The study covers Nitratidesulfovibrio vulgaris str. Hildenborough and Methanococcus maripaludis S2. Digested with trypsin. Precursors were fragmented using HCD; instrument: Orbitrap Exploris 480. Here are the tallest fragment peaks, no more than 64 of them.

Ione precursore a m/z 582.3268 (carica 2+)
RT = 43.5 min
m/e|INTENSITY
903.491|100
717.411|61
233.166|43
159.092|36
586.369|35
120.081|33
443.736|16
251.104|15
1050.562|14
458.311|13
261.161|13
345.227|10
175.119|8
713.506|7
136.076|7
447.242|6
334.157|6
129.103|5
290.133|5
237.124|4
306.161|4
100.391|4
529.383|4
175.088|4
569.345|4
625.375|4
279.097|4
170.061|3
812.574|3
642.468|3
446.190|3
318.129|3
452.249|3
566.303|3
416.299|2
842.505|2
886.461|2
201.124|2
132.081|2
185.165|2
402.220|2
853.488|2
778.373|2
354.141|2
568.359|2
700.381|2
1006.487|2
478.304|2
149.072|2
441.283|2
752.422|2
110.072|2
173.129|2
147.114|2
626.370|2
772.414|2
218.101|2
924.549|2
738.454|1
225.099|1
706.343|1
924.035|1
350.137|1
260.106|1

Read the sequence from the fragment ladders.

The precursor ion at m/z 582.3268 carries charge 2+, so its neutral mass is 1162.639 Da.

With water plus a proton (19.018) as the starting point, the y ladder from the C-terminus reads:
y1 175.119: +156.101 = R
y3 345.227: +170.108 = a gap (could be A + V, or G + L/I, in either order)
y4 458.311: +113.084 = L/I
y5 586.369: +128.058 = Q
y6 717.411: +131.042 = M
y7 903.491: +186.080 = W
y8 1050.562: +147.071 = F
What remains between the final y ion and the whole peptide (MH+)? 113.08 = L/I

Here is the b series, read from the N-terminus and starting from a proton (1.007):
b2 261.161: +260.154 = a gap (could be F + L/I, in either order)
b3 447.242: +186.081 = W
b5 706.343: +259.101 = a gap (could be C + R, or M + Q, in either order)

From these steps alone: LFWMQL<170.108>R. I and L are not distinguished.

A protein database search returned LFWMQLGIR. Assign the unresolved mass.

GI weighs 170.106, for the gap of 170.108.
Total: 1162.632 Da calculated, 1162.639 Da from the precursor.

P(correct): 99%
Assigned peaks: 175.119 (y1), 345.227 (y3), 458.311 (y4), 586.369 (y5), 717.411 (y6), 903.491 (y7), 452.249 (y7++), 1050.562 (y8), 261.161 (b2), 447.242 (b3), 706.343 (b5), 441.283 (y4-NH3), 569.345 (y5-NH3), 700.381 (y6-NH3), 886.461 (y7-NH3), 443.736 (y7-NH3++), 233.166 (a2), 260.106 (internal-MQ), 290.133 (internal-WM-CO), 306.161 (internal-FW-CO), 318.129 (internal-WM), 334.157 (internal-FW), 446.190 (internal-WMQ), 120.081 (imm. F), 159.092 (imm. W)